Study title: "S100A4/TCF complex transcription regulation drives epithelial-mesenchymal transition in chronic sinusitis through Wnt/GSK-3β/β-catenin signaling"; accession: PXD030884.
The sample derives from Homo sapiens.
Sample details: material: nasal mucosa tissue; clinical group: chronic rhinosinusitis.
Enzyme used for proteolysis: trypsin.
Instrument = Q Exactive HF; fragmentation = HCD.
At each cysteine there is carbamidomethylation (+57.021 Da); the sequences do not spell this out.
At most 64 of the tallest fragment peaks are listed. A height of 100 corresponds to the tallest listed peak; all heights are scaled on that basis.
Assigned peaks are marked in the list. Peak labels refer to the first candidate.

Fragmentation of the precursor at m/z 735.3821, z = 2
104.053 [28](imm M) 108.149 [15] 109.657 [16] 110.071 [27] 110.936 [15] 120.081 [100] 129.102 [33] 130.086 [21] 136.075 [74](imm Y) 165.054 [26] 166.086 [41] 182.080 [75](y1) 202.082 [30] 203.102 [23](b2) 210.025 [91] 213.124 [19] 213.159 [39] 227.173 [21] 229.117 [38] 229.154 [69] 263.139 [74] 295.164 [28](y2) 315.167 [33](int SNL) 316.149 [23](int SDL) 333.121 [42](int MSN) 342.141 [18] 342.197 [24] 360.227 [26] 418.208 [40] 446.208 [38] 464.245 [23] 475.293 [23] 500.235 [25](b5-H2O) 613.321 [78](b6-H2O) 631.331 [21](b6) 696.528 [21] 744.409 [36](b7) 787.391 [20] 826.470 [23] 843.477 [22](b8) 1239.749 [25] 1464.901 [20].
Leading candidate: TTSDLLLVMSNLY 99%
Modifications: none | Formula: C65H108N14O22S | Theoretical neutral mass: 1468.7483 Da | Precursor error: +0.9 ppm | Intensity explained: 34% | Source protein: UTP--glucose-1-phosphate uridylyltransferase (UGP2, Q16851) | Taxon: Homo sapiens | Observed mass: 1468.750 Da | Cleavage: one end was not made by the enzyme